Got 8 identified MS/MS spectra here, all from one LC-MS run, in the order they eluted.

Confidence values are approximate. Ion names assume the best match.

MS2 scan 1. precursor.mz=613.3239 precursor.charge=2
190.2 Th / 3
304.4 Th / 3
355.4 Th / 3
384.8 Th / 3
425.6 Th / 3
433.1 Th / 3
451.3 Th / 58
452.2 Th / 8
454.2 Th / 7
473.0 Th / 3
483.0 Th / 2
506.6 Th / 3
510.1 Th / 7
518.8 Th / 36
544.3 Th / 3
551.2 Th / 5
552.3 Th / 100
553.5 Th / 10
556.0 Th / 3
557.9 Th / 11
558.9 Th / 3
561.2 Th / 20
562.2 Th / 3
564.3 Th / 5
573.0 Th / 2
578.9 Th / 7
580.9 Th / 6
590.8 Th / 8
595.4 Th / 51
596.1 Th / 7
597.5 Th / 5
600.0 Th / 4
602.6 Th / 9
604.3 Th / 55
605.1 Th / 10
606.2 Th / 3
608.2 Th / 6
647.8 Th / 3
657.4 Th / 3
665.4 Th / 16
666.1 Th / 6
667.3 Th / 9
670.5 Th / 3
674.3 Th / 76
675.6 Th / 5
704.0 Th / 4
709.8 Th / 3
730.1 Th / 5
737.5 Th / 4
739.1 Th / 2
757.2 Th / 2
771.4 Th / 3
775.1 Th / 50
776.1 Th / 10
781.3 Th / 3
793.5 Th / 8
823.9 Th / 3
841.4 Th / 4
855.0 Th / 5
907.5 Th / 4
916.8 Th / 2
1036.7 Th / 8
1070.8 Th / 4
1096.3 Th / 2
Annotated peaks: 451.3 y1 +K[TMTpro]; 552.3 y2 +T; 665.4 y3 +L; 793.5 y4 +Q; 907.5 y5 +N; 1036.7 y6 +E; 518.8 y6 2+; 190.2 b1 +[Acetyl]-M[Oxidation]; 433.1 b3 +EN; 561.2 b4 +Q; 674.3 b5 +L; 775.1 b6 +T; 757.2 b6-H2O; 604.3 parent-H2O 2+; 452.2 y1 13C; 553.5 y2 13C; 562.2 b4 13C; 776.1 b6 13C
Candidate peptides:
1. [Acetyl]-M[Oxidation]ENQLTK[TMTpro]	99%
PTMs: acetylation on the N-terminus, oxidation on M1 and a TMTpro tag on K7; Protein match: Peroxisomal carnitine O-octanoyltransferase (Crot, Q9DC50)

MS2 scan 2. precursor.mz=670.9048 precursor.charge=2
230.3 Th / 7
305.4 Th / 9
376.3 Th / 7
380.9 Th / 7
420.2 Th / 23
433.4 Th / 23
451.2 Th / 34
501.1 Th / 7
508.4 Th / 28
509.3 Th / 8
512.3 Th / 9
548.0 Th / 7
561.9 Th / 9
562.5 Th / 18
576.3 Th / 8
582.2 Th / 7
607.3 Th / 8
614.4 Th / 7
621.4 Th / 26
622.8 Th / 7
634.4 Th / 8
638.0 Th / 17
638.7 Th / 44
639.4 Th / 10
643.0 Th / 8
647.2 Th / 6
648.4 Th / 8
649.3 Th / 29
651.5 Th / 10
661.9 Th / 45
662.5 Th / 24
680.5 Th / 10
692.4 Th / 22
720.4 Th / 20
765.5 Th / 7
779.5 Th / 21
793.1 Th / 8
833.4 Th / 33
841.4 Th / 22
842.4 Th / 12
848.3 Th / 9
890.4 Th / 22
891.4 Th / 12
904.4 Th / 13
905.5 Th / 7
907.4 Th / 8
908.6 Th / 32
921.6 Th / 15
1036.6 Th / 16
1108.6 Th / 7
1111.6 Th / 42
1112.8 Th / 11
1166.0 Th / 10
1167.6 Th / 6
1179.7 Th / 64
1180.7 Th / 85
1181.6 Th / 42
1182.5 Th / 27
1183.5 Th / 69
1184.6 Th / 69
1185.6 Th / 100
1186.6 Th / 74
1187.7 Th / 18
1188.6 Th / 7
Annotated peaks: 451.2 y1 +K[TMTpro]; 508.4 y2 +G; 621.4 y3 +L; 692.4 y4 +A; 779.5 y5 +S; 908.6 y6 +E; 649.3 b3 +[TMTpro]-QES; 720.4 b4 +A; 833.4 b5 +L; 890.4 b6 +G; 433.4 b1 or y1-H2O; 661.9 parent-H2O 2+; 509.3 y2 13C; 891.4 b6 13C
Candidate peptides:
1. [TMTpro]-QESALGK[TMTpro]	99%
PTMs: a TMTpro tag on the N-terminus and a TMTpro tag on K7; Protein match: A-kinase anchor protein 1, mitochondrial (Akap1, O08715)

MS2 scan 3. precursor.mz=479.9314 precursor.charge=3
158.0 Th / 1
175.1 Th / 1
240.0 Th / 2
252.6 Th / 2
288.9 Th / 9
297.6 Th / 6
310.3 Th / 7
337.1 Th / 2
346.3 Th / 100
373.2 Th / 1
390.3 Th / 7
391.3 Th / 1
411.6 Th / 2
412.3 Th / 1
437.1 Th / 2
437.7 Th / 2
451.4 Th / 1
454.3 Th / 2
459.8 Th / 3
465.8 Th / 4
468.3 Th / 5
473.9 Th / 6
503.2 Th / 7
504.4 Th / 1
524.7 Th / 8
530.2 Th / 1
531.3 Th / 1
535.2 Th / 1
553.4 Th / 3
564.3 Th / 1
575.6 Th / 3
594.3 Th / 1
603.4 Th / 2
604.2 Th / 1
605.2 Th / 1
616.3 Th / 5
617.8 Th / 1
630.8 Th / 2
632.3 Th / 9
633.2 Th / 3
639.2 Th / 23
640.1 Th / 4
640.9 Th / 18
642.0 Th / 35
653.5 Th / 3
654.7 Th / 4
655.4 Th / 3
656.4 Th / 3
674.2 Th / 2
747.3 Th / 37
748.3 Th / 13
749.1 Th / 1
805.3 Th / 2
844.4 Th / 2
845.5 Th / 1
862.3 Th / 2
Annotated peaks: 390.3 y4; 503.2 y5 +I; 616.3 y6 +L; 747.3 y7 +M; 346.3 b3 2+ +[TMTpro]-RDD; 411.6 b4 2+ +M; 468.3 b5 2+ +L; 524.7 b6 2+ +I; 632.3 b9 2+ +TGG; 805.3 b4-NH3; 288.9 y3 or b2 2+; 391.3 y4 13C; 504.4 y5 13C; 748.3 y7 13C
Candidate peptides:
1. [TMTpro]-RDDMLITGGR	99%
PTMs: a TMTpro tag on the N-terminus; Protein match: Aldehyde oxidase 3 (Aox3, G3X982)

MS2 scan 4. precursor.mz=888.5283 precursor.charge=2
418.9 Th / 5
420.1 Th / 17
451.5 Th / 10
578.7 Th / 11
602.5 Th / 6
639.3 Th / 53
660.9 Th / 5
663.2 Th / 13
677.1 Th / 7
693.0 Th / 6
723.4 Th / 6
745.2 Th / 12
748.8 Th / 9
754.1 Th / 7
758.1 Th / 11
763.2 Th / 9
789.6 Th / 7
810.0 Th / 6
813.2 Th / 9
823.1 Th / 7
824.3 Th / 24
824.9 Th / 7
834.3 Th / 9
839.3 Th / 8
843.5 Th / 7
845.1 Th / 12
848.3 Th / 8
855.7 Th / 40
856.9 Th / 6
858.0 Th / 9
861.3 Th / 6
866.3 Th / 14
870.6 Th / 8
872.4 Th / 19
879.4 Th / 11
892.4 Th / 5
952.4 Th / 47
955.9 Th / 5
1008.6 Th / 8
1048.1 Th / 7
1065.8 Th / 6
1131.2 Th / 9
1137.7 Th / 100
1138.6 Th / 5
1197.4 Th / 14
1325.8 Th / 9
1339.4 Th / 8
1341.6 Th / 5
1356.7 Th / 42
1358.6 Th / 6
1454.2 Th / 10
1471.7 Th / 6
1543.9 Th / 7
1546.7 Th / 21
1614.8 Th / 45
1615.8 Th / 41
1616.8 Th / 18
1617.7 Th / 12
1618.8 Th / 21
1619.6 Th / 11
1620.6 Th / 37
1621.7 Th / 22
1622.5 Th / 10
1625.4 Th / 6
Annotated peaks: 451.5 y1 +K[TMTpro]; 639.3 y3 +GM; 855.7 y5 +TD; 952.4 y6 +P; 693.0 y7 2+ +K[TMTpro]; 824.3 b2 +[TMTpro]-SK[TMTpro]; 1137.7 b5 +PTD; 1325.8 b7 +GM; 879.4 parent-H2O 2+; 1138.6 b5 13C
Candidate peptides:
1. [TMTpro]-SK[TMTpro]PTDGMK[TMTpro]	99%
PTMs: a TMTpro tag on the N-terminus, a TMTpro tag on K2 and a TMTpro tag on K8; Protein match: Kynurenine--oxoglutarate transaminase 3 (Kyat3, Q71RI9)

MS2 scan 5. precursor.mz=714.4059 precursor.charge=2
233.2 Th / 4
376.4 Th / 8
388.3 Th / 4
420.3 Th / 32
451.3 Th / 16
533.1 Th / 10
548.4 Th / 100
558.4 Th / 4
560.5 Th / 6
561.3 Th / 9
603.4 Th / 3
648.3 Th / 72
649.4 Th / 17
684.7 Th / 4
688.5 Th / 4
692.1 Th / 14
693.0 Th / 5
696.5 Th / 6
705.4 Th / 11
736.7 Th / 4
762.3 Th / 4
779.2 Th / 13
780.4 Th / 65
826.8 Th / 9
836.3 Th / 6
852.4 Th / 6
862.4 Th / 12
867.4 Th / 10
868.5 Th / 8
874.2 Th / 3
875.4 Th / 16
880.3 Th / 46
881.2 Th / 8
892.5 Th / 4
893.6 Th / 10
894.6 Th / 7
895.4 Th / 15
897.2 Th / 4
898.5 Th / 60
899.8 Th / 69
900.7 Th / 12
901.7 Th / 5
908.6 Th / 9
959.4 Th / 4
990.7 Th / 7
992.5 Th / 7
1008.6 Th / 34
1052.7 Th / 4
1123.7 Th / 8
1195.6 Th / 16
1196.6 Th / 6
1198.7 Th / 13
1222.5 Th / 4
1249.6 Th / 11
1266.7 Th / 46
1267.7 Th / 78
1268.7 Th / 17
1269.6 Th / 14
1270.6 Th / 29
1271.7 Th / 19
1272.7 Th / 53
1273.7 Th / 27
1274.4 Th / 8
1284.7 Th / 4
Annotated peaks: 451.3 y1 +K[TMTpro]; 548.4 y2 +P; 649.4 y3 +T; 780.4 y4 +M; 895.4 y5 +D; 1008.6 y6 +I; 420.3 b1 +[TMTpro]-D; 648.3 b3 +ID; 880.3 b5 +MT; 990.7 y6-H2O; 862.4 b5-H2O; 959.4 b6-H2O; 852.4 a5; 705.4 parent-H2O 2+; 881.2 b5 13C
Candidate peptides:
1. [TMTpro]-DIDMTPK[TMTpro]	99%
PTMs: a TMTpro tag on the N-terminus and a TMTpro tag on K7

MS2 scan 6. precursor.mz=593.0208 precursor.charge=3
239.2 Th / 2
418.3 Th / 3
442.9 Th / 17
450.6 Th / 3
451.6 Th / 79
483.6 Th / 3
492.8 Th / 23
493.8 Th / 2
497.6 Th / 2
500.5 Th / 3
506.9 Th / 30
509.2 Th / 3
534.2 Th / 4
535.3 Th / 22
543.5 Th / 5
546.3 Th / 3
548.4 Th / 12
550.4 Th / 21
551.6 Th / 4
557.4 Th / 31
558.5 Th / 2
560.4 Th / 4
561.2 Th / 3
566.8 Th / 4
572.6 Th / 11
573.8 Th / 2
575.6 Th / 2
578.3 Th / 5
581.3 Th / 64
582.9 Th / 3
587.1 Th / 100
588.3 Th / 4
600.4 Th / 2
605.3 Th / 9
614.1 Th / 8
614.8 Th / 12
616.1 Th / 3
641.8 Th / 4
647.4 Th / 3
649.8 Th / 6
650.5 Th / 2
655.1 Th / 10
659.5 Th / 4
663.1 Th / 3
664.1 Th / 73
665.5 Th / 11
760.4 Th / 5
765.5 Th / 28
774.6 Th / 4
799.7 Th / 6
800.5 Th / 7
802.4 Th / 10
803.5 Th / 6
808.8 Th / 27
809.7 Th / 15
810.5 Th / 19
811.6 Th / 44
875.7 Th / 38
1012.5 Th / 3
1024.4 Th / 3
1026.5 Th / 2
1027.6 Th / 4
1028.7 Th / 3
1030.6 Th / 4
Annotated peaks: 550.4 y2 +VK[TMTpro]; 765.5 y4 +TN; 418.3 b1 +[TMTpro]-I; 546.3 b2 +Q; 659.5 b3 +L; 760.4 b4 +T; 875.7 b5 +D; 1012.5 b6 +H; 506.9 b6 2+; 557.4 b7 2+ +T; 614.8 b8 2+ +N; 664.1 b9 2+ +V; 647.4 y3-NH3; 442.9 y5-H2O 2+; 548.4 b7-H2O 2+; 605.3 b8-H2O 2+; 655.1 b9-H2O 2+; 451.6 y5 2+ or y1; 587.1 parent-H2O 3+
Candidate peptides:
1. [TMTpro]-IQLTDHTNVK[TMTpro]	99%
PTMs: a TMTpro tag on the N-terminus and a TMTpro tag on K10; Protein match: Dipeptidyl peptidase 4 (Dpp4, P28843)

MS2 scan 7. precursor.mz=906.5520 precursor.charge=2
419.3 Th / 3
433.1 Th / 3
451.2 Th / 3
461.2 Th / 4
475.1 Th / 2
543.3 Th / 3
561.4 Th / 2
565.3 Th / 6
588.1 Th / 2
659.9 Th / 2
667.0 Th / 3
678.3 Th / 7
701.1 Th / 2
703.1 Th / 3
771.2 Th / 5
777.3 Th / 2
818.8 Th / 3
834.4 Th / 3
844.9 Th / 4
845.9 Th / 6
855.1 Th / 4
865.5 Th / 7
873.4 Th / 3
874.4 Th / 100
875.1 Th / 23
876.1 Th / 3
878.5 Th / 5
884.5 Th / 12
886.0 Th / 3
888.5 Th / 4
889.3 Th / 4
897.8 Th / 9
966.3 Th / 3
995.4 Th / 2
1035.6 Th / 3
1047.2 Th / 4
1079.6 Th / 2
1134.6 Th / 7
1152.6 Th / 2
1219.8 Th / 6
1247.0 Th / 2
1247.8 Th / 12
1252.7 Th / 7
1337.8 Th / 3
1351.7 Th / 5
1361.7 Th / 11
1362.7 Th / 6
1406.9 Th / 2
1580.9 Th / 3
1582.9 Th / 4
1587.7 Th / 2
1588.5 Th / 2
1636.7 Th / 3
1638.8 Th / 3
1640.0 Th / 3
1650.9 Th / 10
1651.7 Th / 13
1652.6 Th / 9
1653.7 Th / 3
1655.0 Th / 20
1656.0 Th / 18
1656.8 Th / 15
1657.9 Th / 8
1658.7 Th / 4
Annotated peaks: 451.2 y1 +K[TMTpro]; 565.3 y2 +N; 678.3 y3 +I; 878.5 y5 +TV; 1252.7 y9; 1351.7 y10 +V; 461.2 b1 +[TMTpro]-R; 1035.6 b7; 1134.6 b8 +V; 1247.8 b9 +I; 1361.7 b10 +N; 543.3 b2-NH3; 1219.8 a9; 897.8 parent-H2O 2+; 1362.7 b10 13C
Candidate peptides:
1. [TMTpro]-RVPGGYTVINK[TMTpro]	99%
PTMs: a TMTpro tag on the N-terminus and a TMTpro tag on K11; Protein match: Homogentisate 1,2-dioxygenase (Hgd, O09173)

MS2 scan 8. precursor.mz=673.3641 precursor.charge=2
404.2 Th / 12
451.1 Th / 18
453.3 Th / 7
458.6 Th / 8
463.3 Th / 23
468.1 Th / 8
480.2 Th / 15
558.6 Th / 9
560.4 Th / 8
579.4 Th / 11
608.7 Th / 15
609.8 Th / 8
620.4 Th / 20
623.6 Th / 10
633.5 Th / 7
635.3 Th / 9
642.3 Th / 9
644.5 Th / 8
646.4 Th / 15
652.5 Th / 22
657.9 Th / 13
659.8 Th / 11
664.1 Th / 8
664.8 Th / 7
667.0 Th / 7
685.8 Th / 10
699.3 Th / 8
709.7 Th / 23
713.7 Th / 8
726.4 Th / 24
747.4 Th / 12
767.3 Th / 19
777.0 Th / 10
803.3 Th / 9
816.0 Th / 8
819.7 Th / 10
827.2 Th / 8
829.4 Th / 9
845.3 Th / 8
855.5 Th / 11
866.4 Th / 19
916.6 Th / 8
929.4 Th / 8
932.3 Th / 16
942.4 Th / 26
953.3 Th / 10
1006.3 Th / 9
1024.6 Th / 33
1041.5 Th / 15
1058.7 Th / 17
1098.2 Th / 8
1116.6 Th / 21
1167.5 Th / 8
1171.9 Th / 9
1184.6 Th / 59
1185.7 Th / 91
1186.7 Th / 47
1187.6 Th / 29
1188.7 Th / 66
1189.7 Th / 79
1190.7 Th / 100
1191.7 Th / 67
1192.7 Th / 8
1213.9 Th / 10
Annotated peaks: 480.2 y4; 579.4 y5 +V; 726.4 y6 +F; 855.5 y7 +E; 620.4 b2 +[TMTpro]-WE; 767.3 b3 +F; 866.4 b4 +V; 1024.6 b6 +SA; 463.3 a1
Candidate peptides:
1. [TMTpro]-WEFVSAFR	90%
PTMs: a TMTpro tag on the N-terminus

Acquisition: The analysed material came from Mus musculus. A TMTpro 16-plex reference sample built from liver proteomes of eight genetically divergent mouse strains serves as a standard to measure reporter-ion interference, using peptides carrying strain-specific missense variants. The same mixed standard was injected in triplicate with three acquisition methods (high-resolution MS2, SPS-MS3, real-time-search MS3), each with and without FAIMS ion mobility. The digestion used trypsin. Tandem mass spectra were obtained on Orbitrap Eclipse by means of CID fragmentation. MS2 resolution: low (0.5 m/z tolerance).